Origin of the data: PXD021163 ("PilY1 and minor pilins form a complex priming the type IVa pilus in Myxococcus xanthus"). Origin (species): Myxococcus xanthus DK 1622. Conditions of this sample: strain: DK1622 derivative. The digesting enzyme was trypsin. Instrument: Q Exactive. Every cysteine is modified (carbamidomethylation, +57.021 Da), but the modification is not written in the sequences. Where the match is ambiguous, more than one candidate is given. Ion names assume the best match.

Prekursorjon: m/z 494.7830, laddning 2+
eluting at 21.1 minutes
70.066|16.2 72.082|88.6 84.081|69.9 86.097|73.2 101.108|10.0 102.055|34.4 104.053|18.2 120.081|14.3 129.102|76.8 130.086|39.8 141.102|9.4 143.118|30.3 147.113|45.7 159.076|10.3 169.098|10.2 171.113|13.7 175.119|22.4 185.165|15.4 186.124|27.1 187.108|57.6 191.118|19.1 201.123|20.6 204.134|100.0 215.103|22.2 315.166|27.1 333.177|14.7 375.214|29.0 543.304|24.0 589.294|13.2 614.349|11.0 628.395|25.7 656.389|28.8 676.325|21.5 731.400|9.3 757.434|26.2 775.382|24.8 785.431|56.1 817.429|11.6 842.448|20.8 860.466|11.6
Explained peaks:
P immonium 70.07
K-NH3 immonium 84.08
L/I immonium 86.10
K immonium 101.11
E immonium 102.06
F immonium 120.08
y1-H2O 129.10
y1-NH3 130.09
internal PA-CO 141.10
y1 147.11
internal PA 169.10
y2-H2O 186.12
y2-NH3 187.11
a2 191.12
y2 204.13
y3-H2O 315.17
y3 333.18
b3 375.21
b5 543.30
y6 614.35
a6 628.40
b6 656.39
a7 757.43
b7 785.43
b8 842.45
Call: AFRPAIEGK - very high
Modifications: none | Precursor error: +1.3 ppm | Explained intensity: 72% | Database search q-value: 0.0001 | Observed mass: 987.551 Da